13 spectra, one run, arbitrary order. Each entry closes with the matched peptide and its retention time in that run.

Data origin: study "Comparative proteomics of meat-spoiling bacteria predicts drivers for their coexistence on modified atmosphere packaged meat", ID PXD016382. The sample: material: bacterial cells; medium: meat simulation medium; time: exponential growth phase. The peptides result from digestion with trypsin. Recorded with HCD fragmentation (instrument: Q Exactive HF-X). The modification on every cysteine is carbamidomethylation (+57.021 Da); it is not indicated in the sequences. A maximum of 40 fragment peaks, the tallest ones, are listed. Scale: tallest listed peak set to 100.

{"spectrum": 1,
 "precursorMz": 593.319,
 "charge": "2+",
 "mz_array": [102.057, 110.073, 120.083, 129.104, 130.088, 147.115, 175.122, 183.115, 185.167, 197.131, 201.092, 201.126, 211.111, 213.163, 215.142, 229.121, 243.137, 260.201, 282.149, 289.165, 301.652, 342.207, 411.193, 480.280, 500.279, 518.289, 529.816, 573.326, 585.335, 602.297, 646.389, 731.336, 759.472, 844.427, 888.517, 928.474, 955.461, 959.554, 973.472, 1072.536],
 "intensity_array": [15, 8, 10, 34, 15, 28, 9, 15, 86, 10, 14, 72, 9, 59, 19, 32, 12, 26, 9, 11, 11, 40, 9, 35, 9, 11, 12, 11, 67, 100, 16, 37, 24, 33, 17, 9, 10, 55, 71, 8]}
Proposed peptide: IVEIEPSENR (prob. 99%)
What each peak is: imm(E) = 102.057; y1 = 175.122; a2 = 185.167; int(VE-CO) = 201.126; int(VE-H2O) = 211.111; b2 = 213.163; int(EI-CO) = 215.142; int(VE) = 229.121; int(EI) = 243.137; y2 = 289.165; y5²⁺ = 301.652; b3 = 342.207; y5 = 602.297; y6 = 731.336; y7 = 844.427; y8-H2O = 955.461; y8 = 973.472; y9 = 1072.536
tR = 35.4 min

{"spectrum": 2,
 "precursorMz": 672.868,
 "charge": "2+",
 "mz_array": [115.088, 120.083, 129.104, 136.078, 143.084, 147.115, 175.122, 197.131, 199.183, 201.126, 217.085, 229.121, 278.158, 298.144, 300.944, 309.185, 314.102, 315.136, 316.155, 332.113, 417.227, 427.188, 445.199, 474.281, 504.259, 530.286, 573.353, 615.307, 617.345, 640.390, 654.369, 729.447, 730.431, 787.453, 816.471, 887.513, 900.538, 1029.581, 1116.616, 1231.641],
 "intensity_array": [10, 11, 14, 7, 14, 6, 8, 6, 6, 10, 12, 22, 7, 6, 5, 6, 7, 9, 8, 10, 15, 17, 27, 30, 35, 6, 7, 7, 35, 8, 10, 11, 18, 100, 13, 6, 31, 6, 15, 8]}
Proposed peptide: IDSEIGLLSGGQR (prob. 99%)
What each peak is: y1 = 175.122; a2 = 201.126; int(SE) = 217.085; b2 = 229.121; b3-H2O = 298.144; int(DSE-H2O) = 314.102; b3 = 316.155; int(DSE) = 332.113; y4 = 417.227; b4-H2O = 427.188; b4 = 445.199; y5 = 504.259; b6 = 615.307; y6 = 617.345; y7 = 730.431; y8 = 787.453; y9 = 900.538; y10 = 1029.581; y11 = 1116.616; y12 = 1231.641
Likely also present: AAGDPIKGYEGAASGVVPVMK (3+), giving b2 = 143.084; y1 = 147.115; y2 = 278.158; b4 = 315.136; y4 = 474.281; y5 = 573.353; y7 = 729.447; y8 = 816.471; y9 = 887.513
tR = 47.2 min

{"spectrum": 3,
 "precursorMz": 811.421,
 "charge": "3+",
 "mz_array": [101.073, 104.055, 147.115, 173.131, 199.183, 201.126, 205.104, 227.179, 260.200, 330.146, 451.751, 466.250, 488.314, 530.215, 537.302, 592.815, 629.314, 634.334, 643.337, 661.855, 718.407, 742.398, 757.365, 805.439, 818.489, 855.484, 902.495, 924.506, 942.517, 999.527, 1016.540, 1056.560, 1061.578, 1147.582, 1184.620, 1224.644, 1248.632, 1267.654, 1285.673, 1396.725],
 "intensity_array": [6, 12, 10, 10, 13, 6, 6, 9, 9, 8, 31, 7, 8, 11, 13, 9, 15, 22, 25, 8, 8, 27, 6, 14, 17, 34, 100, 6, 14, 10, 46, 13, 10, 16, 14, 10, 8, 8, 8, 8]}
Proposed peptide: SLGAHYIISGGQTMNPSTEDILK (prob. 99%)
What each peak is: imm(Q) = 101.073; imm(M) = 104.055; y1 = 147.115; a2 = 173.131; int(II-CO) = 199.183; b2 = 201.126; int(II) = 227.179; y2 = 260.200; int(SGGQ) = 330.146; y8²⁺ = 451.751; b5 = 466.250; y4 = 488.314; int(PSTED) = 530.215; b12²⁺ = 592.815; b6 = 629.314; b13-H2O²⁺ = 634.334; b13²⁺ = 643.337; y6 = 718.407; b7 = 742.398; b15-NH3²⁺ = 757.365; y7 = 805.439; b8 = 855.484; y8 = 902.495; b9-H2O = 924.506; b9 = 942.517; y9 = 1016.540; b11 = 1056.560; y10 = 1147.582; b12 = 1184.620; y11 = 1248.632; b13-H2O = 1267.654; b13 = 1285.673
tR = 49.7 min

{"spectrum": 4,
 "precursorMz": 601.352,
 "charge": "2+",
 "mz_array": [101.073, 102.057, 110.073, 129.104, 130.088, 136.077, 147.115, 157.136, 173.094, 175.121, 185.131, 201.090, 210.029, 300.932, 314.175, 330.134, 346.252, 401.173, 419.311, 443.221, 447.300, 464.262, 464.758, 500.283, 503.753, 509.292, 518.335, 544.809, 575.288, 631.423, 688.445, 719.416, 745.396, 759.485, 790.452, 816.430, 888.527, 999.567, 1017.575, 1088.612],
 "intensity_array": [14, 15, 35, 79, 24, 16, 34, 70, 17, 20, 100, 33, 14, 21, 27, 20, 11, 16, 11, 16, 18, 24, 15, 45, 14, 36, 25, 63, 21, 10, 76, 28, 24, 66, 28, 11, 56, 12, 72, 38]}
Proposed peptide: IAEEAGLATAKK (prob. 99%)
What each peak is: imm(E) = 102.057; y1-H2O = 129.104; y1-NH3 = 130.088; y1 = 147.115; a2 = 157.136; int(AT) = 173.094; b2 = 185.131; int(AE) = 201.090; b3 = 314.175; int(AEE) = 330.134; y3 = 346.252; int(AEEA) = 401.173; b4 = 443.221; y4 = 447.300; y10-H2O²⁺ = 500.283; y10²⁺ = 509.292; y5 = 518.335; y11²⁺ = 544.809; y6 = 631.423; y7 = 688.445; y8 = 759.485; y9 = 888.527; y10-H2O = 999.567; y10 = 1017.575; y11 = 1088.612
tR = 28.9 min

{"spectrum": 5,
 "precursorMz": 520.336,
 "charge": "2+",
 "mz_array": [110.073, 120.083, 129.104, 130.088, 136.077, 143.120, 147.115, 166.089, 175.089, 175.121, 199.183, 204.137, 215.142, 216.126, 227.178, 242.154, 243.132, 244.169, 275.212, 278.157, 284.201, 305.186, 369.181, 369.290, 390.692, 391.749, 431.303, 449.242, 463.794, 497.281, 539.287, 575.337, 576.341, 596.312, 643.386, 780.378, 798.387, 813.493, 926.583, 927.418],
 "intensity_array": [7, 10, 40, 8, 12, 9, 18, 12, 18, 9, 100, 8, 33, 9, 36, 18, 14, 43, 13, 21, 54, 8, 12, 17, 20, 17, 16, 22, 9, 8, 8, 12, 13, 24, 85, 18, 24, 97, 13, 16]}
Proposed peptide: LLGLPDGVKK (prob. 99%)
What each peak is: y1-H2O = 129.104; y1-NH3 = 130.088; y1 = 147.115; a2 = 199.183; b2 = 227.178; y2 = 275.212; b3 = 284.201; int(PDGV) = 369.181; y4 = 431.303; y9²⁺ = 463.794; int(PDGVK) = 497.281; y6 = 643.386; y8 = 813.493; y9 = 926.583
tR = 41.7 min

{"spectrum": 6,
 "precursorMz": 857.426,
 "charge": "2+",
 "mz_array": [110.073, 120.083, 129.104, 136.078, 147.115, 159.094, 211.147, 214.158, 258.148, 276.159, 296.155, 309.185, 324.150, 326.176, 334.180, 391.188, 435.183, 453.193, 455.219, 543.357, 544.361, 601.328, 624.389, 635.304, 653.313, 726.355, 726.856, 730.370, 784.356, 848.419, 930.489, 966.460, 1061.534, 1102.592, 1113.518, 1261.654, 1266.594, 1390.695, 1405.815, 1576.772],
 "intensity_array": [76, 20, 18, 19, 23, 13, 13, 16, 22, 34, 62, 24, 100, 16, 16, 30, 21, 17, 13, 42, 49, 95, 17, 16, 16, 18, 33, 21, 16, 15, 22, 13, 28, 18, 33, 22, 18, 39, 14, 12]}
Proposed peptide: HWETVMSIEPIDEK (prob. 99%)
What each peak is: imm(H) = 110.073; y1-H2O = 129.104; y1 = 147.115; imm(W) = 159.094; int(PI) = 211.147; y2-H2O = 258.148; y2 = 276.159; a2 = 296.155; b2 = 324.150; int(PID) = 326.176; y3 = 391.188; b3-H2O = 435.183; b3 = 453.193; int(EPID) = 455.219; y5 = 601.328; b5-H2O = 635.304; b5 = 653.313; y6 = 730.370; b6 = 784.356; parent-H2O²⁺ = 848.419; y8 = 930.489; b8-H2O = 966.460; y9 = 1061.534; b9 = 1113.518; y11 = 1261.654; y12 = 1390.695; y13 = 1576.772
tR = 49.3 min

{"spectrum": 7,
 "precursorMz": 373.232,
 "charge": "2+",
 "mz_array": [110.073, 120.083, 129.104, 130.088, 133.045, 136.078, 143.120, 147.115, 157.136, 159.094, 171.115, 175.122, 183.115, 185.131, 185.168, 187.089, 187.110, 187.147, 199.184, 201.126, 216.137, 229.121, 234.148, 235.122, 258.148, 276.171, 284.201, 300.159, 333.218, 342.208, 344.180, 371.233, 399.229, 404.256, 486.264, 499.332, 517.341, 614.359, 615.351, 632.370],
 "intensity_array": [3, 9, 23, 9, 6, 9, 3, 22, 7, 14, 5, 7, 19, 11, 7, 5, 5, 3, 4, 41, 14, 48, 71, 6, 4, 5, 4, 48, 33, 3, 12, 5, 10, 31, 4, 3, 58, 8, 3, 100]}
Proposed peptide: IDLAVSK (prob. 99%)
What each peak is: y1-H2O = 129.104; y1-NH3 = 130.088; int(AV-CO) = 143.120; y1 = 147.115; int(LA-CO) = 157.136; int(AV) = 171.115; int(LA) = 185.131; int(VS) = 187.110; a2 = 201.126; y2-H2O = 216.137; b2 = 229.121; y2 = 234.148; int(AVS) = 258.148; int(LAV) = 284.201; int(DLA) = 300.159; y3 = 333.218; b3 = 342.208; int(LAVS) = 371.233; int(DLAV) = 399.229; y4 = 404.256; y5-H2O = 499.332; y5 = 517.341; y6-H2O = 614.359; y6 = 632.370
tR = 36.2 min

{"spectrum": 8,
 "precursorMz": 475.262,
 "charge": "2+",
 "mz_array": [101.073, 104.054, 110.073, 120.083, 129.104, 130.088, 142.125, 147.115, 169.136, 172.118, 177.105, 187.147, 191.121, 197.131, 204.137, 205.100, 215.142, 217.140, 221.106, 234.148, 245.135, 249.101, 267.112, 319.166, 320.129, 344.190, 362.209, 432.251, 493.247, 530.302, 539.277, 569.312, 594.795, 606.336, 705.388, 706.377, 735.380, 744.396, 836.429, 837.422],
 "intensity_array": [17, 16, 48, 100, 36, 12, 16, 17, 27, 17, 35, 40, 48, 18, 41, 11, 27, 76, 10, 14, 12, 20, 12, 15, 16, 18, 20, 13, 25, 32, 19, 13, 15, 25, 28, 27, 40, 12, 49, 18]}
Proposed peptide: ITELMQSK (prob. 99%)
What each peak is: imm(Q) = 101.073; imm(M) = 104.054; y1-H2O = 129.104; y1-NH3 = 130.088; y1 = 147.115; a2 = 187.147; b2-H2O = 197.131; b2 = 215.142; y2 = 234.148; b3 = 344.190; y3 = 362.209; y4 = 493.247; y5 = 606.336; y6 = 735.380; y7 = 836.429
tR = 34.0 min

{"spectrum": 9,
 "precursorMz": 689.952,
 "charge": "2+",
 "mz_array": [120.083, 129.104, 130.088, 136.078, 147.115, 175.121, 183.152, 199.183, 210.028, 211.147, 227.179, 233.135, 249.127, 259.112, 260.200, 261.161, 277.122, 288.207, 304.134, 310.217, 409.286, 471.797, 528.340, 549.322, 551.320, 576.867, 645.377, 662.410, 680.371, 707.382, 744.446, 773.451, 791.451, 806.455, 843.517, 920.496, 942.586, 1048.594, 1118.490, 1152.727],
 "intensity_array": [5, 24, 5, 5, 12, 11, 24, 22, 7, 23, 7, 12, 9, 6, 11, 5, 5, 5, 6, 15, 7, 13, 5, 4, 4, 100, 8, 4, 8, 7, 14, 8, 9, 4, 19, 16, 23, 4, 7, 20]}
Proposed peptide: LIPIVVVNKIDR (prob. 99%)
What each peak is: y1 = 175.121; int(IP-CO) = 183.152; a2 = 199.183; int(IP) = 211.147; b2 = 227.179; int(PIV) = 310.217; int(PIVV) = 409.286; y8²⁺ = 471.797; y9²⁺ = 528.340; y10²⁺ = 576.867; y5 = 645.377; y6 = 744.446; y7 = 843.517; y8 = 942.586; y10 = 1152.727
tR = 50.3 min

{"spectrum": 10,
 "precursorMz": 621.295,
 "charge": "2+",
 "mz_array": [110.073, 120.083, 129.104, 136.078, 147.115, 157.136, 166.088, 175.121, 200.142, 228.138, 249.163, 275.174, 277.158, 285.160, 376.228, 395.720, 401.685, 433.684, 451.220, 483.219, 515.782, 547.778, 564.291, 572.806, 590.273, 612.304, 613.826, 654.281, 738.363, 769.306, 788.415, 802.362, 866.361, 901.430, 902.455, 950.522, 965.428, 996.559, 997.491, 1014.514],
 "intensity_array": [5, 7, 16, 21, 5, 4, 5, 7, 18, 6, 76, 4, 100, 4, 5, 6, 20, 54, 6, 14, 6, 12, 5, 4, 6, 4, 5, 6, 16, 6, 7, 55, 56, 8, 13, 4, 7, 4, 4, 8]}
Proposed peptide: LYVPDQM[Oxidation]GM[Oxidation]R (prob. 99%)
What each peak is: imm(Y) = 136.078; y1 = 175.121; a2 = 249.163; b2 = 277.158; b3 = 376.228; y7-CH4SO²⁺ = 401.685; y7²⁺ = 433.684; y8-CH4SO²⁺ = 451.220; y8²⁺ = 483.219; y5 = 654.281; y6 = 769.306; y7-CH4SO = 802.362; y7 = 866.361; y8-CH4SO = 901.430; y8 = 965.428
tR = 34.1 min

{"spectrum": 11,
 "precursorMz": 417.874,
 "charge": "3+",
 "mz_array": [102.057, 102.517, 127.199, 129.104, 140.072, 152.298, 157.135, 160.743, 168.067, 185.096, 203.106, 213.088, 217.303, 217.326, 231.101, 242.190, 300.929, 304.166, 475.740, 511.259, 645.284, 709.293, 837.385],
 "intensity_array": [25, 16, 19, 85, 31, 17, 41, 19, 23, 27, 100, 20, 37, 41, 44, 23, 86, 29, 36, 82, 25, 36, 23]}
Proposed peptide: TEALKEM[Oxidation]EER (prob. 99%)
What each peak is: imm(E) = 102.057; a2 = 203.106; b2-H2O = 213.088; b2 = 231.101; int(LK) = 242.190; y2 = 304.166; y7²⁺ = 475.740; y8²⁺ = 511.259; y5 = 709.293; y6 = 837.385
tR = 25.1 min

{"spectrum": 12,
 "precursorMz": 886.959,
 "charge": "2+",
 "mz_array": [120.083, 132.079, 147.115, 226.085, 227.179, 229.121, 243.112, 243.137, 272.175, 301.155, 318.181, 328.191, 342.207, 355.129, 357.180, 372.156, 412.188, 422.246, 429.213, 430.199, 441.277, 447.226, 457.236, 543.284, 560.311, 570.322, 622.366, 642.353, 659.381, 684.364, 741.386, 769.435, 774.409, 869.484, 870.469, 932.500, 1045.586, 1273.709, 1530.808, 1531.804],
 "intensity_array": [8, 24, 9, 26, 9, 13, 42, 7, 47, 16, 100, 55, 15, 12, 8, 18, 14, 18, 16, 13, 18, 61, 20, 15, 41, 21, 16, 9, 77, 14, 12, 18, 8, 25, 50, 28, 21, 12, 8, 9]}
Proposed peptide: NQEQDILYFSLFQK (prob. 99%)
What each peak is: imm(F) = 120.083; y1 = 147.115; b2-NH3 = 226.085; b2 = 243.112; int(DIL) = 342.207; b3-NH3 = 355.129; int(QDI) = 357.180; b3 = 372.156; y3 = 422.246; y5 = 622.366; y6 = 769.435; y7 = 932.500; y8 = 1045.586; y10 = 1273.709; y12 = 1530.808; y12+i = 1531.804
tR = 60.9 min

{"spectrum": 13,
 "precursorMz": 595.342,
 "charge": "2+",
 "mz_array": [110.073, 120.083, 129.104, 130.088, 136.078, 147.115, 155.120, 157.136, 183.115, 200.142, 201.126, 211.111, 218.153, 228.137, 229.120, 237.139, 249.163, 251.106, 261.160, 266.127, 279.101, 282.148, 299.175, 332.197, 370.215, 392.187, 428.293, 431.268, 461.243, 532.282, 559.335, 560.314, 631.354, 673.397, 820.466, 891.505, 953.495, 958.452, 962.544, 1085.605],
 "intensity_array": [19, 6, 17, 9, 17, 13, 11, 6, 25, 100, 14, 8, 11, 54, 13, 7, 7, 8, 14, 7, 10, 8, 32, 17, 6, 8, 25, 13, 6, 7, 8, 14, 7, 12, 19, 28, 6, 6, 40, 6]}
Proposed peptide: NLAAFLEVANK (prob. 99%)
What each peak is: imm(F) = 120.083; y1-H2O = 129.104; y1-NH3 = 130.088; y1 = 147.115; a2 = 200.142; b2-NH3 = 211.111; b2 = 228.137; y2 = 261.160; b3-NH3 = 282.148; b3 = 299.175; y3 = 332.197; b4 = 370.215; y4 = 431.268; int(AFLE) = 461.243; y5 = 560.314; y6 = 673.397; y7 = 820.466; y8 = 891.505; y9 = 962.544
Likely also present: IDYIVHQMALAGLEQHMPLAK (4+), giving y2 = 218.153; b2 = 229.120; b3 = 392.187; y4 = 428.293; y5 = 559.335; y8 = 953.495
tR = 55.3 min